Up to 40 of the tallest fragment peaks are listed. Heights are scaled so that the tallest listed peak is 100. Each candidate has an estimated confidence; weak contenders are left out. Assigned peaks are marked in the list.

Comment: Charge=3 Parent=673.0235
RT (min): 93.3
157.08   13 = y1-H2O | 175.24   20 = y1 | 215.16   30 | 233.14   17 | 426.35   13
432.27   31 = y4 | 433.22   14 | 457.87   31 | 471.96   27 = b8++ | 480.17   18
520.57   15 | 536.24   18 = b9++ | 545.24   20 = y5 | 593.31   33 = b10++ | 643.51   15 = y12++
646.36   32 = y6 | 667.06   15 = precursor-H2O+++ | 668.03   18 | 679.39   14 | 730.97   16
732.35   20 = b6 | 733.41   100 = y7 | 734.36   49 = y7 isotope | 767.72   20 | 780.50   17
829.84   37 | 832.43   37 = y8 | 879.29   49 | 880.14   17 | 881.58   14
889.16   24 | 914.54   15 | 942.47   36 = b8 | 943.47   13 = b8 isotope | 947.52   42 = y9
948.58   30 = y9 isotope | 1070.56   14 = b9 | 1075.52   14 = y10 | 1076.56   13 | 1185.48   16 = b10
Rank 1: FPRPM(ox)SPLQDVSTIIGSR
Confidence in the match: 0.99
Molecular formula: C88H145N25O27S | Precursor error: +1.2 ppm | Bond coverage: 9 of 17 | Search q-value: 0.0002

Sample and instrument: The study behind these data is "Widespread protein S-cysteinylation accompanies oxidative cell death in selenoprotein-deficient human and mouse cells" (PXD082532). The study covers Homo sapiens and Mus musculus. Experimental condition: extract: in-gel tryptic digest. The peptides result from digestion with trypsin. Instrument: Orbitrap Fusion Lumos; fragmentation: HCD. Fragment masses are of low resolution, good to about 0.5 m/z.